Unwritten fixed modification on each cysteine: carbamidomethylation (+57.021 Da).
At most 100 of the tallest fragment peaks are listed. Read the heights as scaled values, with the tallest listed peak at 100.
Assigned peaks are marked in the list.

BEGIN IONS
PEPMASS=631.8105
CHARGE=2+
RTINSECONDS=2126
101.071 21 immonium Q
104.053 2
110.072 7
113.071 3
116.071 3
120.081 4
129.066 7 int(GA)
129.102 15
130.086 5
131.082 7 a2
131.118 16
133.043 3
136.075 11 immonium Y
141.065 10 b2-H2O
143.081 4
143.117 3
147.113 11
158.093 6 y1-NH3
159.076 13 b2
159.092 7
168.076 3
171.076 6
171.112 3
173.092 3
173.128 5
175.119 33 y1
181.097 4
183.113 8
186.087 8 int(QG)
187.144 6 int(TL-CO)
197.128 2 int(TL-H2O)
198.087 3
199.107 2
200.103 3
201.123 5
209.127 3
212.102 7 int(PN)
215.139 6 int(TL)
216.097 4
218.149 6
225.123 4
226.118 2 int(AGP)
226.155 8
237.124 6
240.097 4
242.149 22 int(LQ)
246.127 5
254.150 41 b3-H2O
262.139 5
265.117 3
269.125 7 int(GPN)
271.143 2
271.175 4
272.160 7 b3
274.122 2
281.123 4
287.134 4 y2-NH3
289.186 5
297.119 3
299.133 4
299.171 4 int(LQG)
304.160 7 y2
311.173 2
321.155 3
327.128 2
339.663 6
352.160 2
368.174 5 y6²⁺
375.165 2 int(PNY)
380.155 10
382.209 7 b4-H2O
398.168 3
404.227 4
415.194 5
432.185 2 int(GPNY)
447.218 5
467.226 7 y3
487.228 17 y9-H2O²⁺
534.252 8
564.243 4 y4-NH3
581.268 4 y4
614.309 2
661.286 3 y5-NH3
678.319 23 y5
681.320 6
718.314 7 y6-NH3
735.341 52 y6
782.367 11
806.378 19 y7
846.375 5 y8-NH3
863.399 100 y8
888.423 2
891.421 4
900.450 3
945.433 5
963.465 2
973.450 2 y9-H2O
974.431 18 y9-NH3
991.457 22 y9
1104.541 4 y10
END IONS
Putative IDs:
- GTLQGAGPNYER [99%]
Elemental formula: C53H83N17O19 | Precursor error: +1.1 ppm | Cleavages seen: 10 of 11 | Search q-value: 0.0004 | Neutral mass: 1261.606 Da

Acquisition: The sample: organism: human gut metagenome; material: feces. For digestion, trypsin was used. Instrument for these spectra: Q Exactive HF.